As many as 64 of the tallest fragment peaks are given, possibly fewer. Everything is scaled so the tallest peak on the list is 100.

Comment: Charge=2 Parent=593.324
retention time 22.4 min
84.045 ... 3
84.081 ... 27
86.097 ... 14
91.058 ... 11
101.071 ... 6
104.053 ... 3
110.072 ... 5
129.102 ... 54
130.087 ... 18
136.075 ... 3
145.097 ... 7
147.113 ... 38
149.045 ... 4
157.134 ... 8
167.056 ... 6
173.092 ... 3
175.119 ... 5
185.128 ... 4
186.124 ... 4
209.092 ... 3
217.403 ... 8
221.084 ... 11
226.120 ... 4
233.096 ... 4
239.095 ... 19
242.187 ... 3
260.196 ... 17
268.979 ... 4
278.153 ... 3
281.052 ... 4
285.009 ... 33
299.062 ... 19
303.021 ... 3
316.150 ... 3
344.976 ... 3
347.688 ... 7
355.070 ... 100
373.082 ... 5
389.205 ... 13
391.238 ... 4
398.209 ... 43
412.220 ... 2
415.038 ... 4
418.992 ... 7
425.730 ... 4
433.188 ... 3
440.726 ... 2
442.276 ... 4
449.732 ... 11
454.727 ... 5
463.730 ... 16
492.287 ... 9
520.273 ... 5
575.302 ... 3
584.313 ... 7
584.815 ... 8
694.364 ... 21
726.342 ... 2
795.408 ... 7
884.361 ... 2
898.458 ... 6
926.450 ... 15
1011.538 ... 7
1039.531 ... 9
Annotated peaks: {"147.113": "y1", "260.196": "y2", "391.238": "y3", "492.287": "y4", "185.128": "b2", "442.276": "b4", "694.364": "b6", "347.688": "b6^2", "795.408": "b7", "398.209": "b7^2", "926.450": "b8", "463.730": "b8^2", "1039.531": "b9", "520.273": "b9^2", "129.102": "y1-18", "130.087": "y1-17", "242.187": "y2-18", "389.205": "b7-18^2", "454.727": "b8-18^2", "157.134": "a2", "898.458": "a8", "1011.538": "a9", "584.313": "parent-18^2", "584.815": "parent-17^2", "233.096": "internal TM", "84.081": "imm. K-17", "86.097": "imm. L/I", "104.053": "imm. M", "110.072": "imm. H"}
Suggested sequence: ALTRHDTMLK (high, 99%)
Molecular formula: C50H88N16O15S
Calculated mass: 1184.6336 Da
Share of listed intensity explained: 55%
Bonds covered: 6 of 9
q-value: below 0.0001
Protein match: BTB/POZ domain-containing adapter for CUL3-mediated RhoA degradation protein 2 (Tnfaip1, O70479)
Position in protein: 45-54
Taxon: Mus musculus
Neutral mass: 1184.633 Da

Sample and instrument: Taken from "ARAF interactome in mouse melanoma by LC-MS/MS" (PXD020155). Material from Mus musculus was analysed. The sample: strain: NRAS-mutated mouse melanoma cells; material: cultured melanoma cells; medium: HAM F-12 with 10% fetal bovine serum; extract: anti-ARAF immunoprecipitation, on-bead tryptic digest. Proteolysis was carried out with trypsin. The instrument in this experiment was Q Exactive HF-X; ions were fragmented by HCD.